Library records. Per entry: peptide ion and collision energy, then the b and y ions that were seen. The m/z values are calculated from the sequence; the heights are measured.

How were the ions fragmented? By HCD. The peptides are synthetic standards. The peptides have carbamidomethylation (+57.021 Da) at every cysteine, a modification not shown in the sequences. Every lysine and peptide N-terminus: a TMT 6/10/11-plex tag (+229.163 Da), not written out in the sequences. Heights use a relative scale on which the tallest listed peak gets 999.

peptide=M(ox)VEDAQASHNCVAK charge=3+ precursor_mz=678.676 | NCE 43
376.276=589 y1
377.206=110 b1
447.313=999 y2
476.274=110 b2
479.261=150 y6++
522.777=40 y7++
546.381=360 y3
605.317=80 b3
607.787=10 b9++
622.324=20 y9++
657.843=30 y10++
664.809=30 b10++
706.412=410 y4
720.344=270 b4
791.381=130 b5
820.455=410 y5
919.439=90 b6
957.514=60 y6
990.476=40 b7
1044.546=50 y7
1077.508=30 b8
1115.583=30 y8

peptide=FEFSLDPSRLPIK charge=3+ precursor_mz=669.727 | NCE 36
293.710=20 y3++
376.276=50 y1
377.239=40 b1
489.360=10 y2
506.281=60 b2
520.345=999 y7++
586.413=130 y3
653.350=30 b3
654.843=20 b9++
699.497=40 y4
740.382=30 b4
751.451=20 y11++
815.972=10 y12++
853.466=20 b5
968.493=330 b6

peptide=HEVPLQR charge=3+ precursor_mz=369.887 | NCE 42
175.119=440 y1
184.118=160 b1++
248.639=70 b2++
257.161=40 y4++
303.178=170 y2
367.229=999 b1
416.262=270 y3
496.272=410 b2
513.314=390 y4
595.340=20 b3

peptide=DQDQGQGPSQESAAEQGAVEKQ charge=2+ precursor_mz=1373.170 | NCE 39
345.197=410 b1
473.256=190 b2
504.334=370 y2
588.283=999 b3
633.377=310 y3
716.341=260 b4
732.445=160 y4
773.363=210 b5
803.482=80 y5
860.504=230 y6
901.421=340 b6
958.443=220 b7
988.562=110 y7
1055.495=10 b8
1117.605=80 y8
1142.528=50 b9
1188.642=80 y9
1259.679=50 y10
1270.586=50 b10
1346.711=60 y11
1399.629=50 b11
1475.754=40 y12
1486.661=30 b12
1557.698=20 b13
1603.812=10 y13
1628.735=20 b14
1757.778=10 b15
1844.919=20 y16

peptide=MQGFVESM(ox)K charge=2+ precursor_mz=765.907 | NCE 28
361.211=999 b1
376.276=559 y1
489.269=769 b2
523.311=100 y2
610.343=420 y3
693.359=509 b4
739.386=340 y4
792.428=569 b5
838.454=230 y5
921.470=569 b6
985.523=70 y6
1008.502=150 b7
1042.544=280 y7
1155.538=80 b8
1170.603=220 y8